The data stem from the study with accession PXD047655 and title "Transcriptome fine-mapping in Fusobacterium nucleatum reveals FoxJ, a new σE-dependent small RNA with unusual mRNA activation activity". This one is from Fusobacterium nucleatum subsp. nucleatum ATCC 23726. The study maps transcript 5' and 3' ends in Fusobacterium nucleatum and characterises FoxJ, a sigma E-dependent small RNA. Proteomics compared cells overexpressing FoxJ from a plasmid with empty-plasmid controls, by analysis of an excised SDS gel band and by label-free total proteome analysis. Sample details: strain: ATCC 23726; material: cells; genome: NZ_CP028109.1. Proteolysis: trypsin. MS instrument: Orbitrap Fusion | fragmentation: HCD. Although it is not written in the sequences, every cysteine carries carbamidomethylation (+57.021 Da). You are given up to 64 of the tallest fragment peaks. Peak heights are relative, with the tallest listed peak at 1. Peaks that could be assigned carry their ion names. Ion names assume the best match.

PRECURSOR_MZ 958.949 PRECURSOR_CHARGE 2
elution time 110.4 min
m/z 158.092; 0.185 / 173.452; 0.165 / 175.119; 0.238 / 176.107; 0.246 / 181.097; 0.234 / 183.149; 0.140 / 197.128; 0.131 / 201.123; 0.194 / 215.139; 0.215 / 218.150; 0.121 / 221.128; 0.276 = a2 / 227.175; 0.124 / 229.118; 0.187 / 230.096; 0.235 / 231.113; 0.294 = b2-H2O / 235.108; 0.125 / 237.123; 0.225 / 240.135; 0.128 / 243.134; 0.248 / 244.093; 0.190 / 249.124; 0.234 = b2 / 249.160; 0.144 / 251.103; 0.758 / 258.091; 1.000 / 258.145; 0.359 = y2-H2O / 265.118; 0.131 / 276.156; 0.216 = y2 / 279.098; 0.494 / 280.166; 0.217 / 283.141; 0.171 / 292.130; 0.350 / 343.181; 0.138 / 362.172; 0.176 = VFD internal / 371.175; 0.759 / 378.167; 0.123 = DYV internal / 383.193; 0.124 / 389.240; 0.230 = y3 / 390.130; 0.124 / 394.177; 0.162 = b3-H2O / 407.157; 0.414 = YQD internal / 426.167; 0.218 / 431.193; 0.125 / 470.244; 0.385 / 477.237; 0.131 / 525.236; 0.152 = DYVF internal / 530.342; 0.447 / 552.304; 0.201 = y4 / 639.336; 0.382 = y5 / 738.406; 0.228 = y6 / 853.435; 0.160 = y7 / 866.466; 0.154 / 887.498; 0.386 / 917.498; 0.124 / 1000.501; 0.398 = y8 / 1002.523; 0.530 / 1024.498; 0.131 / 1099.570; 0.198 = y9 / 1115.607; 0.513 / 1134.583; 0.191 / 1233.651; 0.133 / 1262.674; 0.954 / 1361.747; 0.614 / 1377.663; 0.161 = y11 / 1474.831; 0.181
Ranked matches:
1. FTYQDYVFDVSYIEK 0.99
Molecular formula: C92H125N17O28 | Calculated mass: 1915.8880 Da | Intensity explained: 25% | Bonds covered: 10 of 14 | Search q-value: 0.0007 | From protein: Organic solvent tolerance-like N-terminal domain-containing protein (HMPREF0397_0632, D5RBP7) | Position in protein: 274-288 | Organism: Fusobacterium nucleatum | Observed mass: 1915.883 Da
Likely co-fragmented peptide: NAPCIVFIDEIDAVGRK (2+), giving 283.141 b3, 530.342 y5, 887.498 y8, 1002.523 y9, 1115.607 y10, 1262.674 y11, 1361.747 y12, 1474.831 y13